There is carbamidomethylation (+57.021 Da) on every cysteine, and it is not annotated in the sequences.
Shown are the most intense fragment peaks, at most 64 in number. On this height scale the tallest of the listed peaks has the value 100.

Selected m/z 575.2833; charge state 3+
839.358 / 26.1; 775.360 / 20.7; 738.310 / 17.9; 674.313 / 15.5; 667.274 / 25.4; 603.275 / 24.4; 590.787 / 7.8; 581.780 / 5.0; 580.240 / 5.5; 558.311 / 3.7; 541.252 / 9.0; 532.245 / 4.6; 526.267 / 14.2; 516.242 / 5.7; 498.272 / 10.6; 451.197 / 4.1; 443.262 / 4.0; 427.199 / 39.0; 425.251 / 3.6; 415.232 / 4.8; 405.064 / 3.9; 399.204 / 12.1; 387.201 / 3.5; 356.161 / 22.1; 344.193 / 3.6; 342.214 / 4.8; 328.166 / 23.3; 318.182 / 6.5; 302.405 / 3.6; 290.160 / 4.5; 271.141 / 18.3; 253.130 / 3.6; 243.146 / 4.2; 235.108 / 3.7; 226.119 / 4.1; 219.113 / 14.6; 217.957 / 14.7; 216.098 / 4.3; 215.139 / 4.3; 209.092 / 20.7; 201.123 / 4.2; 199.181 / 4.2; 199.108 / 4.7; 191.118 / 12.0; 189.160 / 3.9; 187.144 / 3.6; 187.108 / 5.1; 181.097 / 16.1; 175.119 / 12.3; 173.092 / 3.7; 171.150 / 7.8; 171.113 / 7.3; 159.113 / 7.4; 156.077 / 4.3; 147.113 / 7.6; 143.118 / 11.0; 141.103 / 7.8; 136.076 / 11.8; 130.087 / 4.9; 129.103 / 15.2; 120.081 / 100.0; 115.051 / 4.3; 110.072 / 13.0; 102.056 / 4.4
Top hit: EPFAVVK[GG]TASEM[Oxidation]ER (prob. 0.99)
Elemental formula: C73H118N20O26S | Calculated mass: 1722.8247 Da | Precursor error: +2.0 ppm | Explained intensity: 66% | Bonds covered: 8 of 13 | Precursor neutral mass: 1722.828 Da
Interpreted peaks: a1 102.056; imm F 120.081; internal AV-CO 143.118; internal AV 171.113; internal TA 173.092; y1 175.119; internal FA-CO 191.118; a2 199.108; b2-H2O 209.092; internal FA 219.113; internal FAV 318.182; internal VK[GG] 342.214; internal K[GG]T 344.193; b3-H2O 356.161; y3-CH4SO 387.201; internal K[GG]TA 415.232; internal VK[GG]T-H2O 425.251; b4-H2O 427.199; internal VK[GG]T 443.262; y3 451.197; y4-CH4SO 516.242; b5-H2O 526.267; y8-H2O++ 532.245; y8++ 541.252; y4 580.240; y9-H2O++ 581.780; y9++ 590.787; y5-CH4SO 603.275; y5 667.274; y6-CH4SO 674.313; y6 738.310; b13++ 775.360; y7 839.358

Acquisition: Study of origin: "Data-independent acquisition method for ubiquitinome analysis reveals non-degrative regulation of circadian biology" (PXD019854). The sample comes from Homo sapiens. The study develops a data-independent acquisition workflow for antibody-enriched diGly (ubiquitin remnant) peptides and applies it to TNF signaling and the circadian ubiquitinome in human cell lines. Experimental condition: strain: U2OS; material: cells; treatment: MG132 (proteasome inhibitor); dose: 10 µM; time: 4 h; medium: DMEM with 10% fetal bovine serum; extract: diGly (K-ε-GG) antibody enrichment; fraction: pool P2. Proteins were cut into peptides with trypsin. Fragmentation by HCD; spectra measured on Q Exactive.